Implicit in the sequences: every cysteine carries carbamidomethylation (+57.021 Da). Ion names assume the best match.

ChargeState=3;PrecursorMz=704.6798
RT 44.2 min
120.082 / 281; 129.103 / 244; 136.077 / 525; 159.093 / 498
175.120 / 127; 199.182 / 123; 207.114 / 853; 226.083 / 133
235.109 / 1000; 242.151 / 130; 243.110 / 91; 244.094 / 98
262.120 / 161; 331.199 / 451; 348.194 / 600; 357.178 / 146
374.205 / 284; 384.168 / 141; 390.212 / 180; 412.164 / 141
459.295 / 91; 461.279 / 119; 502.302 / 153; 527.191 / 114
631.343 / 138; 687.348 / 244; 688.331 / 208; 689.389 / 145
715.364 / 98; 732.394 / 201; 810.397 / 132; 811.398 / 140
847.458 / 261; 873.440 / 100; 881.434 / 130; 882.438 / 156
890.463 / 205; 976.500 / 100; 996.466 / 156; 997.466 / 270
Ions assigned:
331.199	y3+
502.302	y4+
631.343	y5+
732.394	y6+
890.463	y8+
235.109	b2+
348.194	b3+
461.279	b4+
129.103	y1-H2O+
715.364	y6-NH3+
873.440	y8-NH3+
207.114	a2+
226.083	int(NE-H2O)
242.151	int(LQ)
243.110	int(QN)
244.094	int(NE)
262.120	int(NF)
120.082	F immonium
136.077	Y immonium
Peptide: AYLLQNFNEEGTTEK(carb)PSK
Confidence: 40%
Alternative assignments: anything else (60%)
Neutral mass: 2111.018 Da

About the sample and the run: The proteins were cleaved with trypsin. Mass spectrometer Orbitrap Exploris 480, fragmentation HCD.